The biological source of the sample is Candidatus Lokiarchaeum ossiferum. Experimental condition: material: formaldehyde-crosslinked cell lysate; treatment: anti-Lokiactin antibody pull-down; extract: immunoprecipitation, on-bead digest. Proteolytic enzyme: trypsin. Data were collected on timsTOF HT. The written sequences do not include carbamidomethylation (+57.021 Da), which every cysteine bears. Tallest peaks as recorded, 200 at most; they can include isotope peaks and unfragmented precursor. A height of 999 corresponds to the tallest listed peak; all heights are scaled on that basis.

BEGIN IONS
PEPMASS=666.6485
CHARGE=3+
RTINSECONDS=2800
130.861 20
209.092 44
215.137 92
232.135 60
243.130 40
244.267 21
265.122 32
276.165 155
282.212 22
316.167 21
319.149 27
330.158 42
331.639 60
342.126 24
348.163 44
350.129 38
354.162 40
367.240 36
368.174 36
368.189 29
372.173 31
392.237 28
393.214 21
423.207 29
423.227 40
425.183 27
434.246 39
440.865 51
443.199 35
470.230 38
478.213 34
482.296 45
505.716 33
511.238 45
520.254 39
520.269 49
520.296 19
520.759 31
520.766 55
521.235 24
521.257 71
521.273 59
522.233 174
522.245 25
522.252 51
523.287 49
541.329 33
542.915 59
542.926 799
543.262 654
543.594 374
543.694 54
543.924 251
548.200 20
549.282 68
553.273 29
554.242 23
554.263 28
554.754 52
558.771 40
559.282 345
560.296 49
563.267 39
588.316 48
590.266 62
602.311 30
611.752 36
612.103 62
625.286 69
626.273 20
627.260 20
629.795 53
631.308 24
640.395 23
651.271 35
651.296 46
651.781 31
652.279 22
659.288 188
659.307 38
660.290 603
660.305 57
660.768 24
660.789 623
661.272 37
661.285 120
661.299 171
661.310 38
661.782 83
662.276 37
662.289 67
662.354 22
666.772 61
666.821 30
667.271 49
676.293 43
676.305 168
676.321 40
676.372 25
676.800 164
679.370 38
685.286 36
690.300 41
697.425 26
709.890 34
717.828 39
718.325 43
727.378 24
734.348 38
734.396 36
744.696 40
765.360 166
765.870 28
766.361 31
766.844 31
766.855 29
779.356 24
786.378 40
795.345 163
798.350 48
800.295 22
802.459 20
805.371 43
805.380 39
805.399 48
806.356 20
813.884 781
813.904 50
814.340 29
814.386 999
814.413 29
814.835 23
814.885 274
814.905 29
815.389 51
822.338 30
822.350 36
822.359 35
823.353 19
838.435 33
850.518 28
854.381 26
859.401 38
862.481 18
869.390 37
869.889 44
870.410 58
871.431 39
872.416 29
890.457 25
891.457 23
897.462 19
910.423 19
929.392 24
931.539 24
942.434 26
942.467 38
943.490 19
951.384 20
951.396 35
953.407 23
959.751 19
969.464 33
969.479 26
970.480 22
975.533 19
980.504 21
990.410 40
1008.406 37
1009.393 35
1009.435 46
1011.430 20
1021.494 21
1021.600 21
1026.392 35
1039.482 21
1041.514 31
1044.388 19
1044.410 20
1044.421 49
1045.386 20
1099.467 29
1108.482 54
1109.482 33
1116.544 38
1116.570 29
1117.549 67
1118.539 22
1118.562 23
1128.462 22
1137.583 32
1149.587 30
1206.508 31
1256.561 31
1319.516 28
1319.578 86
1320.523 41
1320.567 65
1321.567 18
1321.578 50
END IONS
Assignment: ELEPPIPDVGEYHMDTR (firm)
Mods: none | Formula: C87H132N22O30S | Monoisotopic mass: 1996.9200 Da | Precursor mass error: +1.8 ppm | Intensity explained: 51% | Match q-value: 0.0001 | Species: Candidatus Lokiarchaeum
Peaks accounted for: 215.14 -> a2, 243.13 -> b2, 276.17 -> y2, 354.16 -> b3-H2O, 372.17 -> b3, 522.23 -> y4, 542.93 -> y14+++, 543.26 -> y14+++ isotope, 543.59 -> y14+++ 2nd isotope, 543.92 -> y14+++ 3rd isotope, 554.24 -> y9++, 611.75 -> y10++, 651.27 -> y11-H2O++, 651.78 -> y11-NH3++, 652.28 -> y11-NH3++ isotope, 659.29 -> y5, 660.29 -> y11++, 660.79 -> y11++ isotope, 661.29 -> int(PDVGEY), 679.37 -> b6, 765.36 -> y13++, 805.37 -> y14-NH3++, 813.88 -> y14++, 814.39 -> y14++ isotope, 814.89 -> y14++ 2nd isotope, 815.39 -> y14++ 3rd isotope, 822.36 -> y6, 869.39 -> y15-H2O++, 869.89 -> y15-NH3++, 951.40 -> y7, 990.41 -> y8-H2O, 1008.41 -> y8, 1319.58 -> y11